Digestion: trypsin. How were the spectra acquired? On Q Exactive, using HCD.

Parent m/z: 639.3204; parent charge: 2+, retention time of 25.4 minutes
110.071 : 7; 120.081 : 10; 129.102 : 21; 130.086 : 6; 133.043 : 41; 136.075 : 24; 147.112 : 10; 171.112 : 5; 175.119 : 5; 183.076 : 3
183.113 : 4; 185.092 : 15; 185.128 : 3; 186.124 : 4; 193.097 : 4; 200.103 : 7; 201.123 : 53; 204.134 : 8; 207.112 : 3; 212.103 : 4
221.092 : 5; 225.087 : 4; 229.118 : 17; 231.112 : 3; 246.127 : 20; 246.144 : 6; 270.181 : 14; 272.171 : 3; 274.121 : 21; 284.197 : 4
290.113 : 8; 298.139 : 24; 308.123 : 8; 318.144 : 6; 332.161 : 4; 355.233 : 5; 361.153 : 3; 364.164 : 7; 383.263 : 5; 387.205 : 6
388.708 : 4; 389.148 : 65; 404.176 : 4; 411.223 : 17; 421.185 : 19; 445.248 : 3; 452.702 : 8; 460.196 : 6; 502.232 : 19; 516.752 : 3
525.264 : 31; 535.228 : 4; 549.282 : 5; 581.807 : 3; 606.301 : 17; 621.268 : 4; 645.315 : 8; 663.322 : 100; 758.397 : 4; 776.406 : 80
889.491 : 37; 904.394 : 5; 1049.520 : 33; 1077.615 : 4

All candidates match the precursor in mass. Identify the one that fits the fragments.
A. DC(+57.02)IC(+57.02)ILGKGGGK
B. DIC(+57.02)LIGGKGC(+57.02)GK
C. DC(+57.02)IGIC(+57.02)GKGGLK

Answer: B
Matching the b and y ions to the spectrum gives 6 for A, 18 for B and 7 for C.

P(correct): 99%
Annotated peaks: y1-H2O at 129.102, y1-NH3 at 130.086, imm(C(cam)) at 133.043, y1 at 147.112, internal-IG at 171.112, y2-H2O at 186.124, a2 at 201.123, y2 at 204.134, b2 at 229.118, internal-IC(+57.02)-CO at 246.127, internal-IC(+57.02) at 274.121, internal-LIG at 284.197, y7^2+ at 332.161, a3 at 361.153, y3 at 364.164, internal-IC(+57.02)L at 387.205, y8^2+ at 388.708, b3 at 389.148, y4 at 421.185, y9^2+ at 445.248, b4 at 502.232, y10-NH3^2+ at 516.752, y10^2+ at 525.264, y5 at 549.282, y11^2+ at 581.807, y6 at 606.301, y7 at 663.322, y8 at 776.406, y9 at 889.491, y10 at 1049.520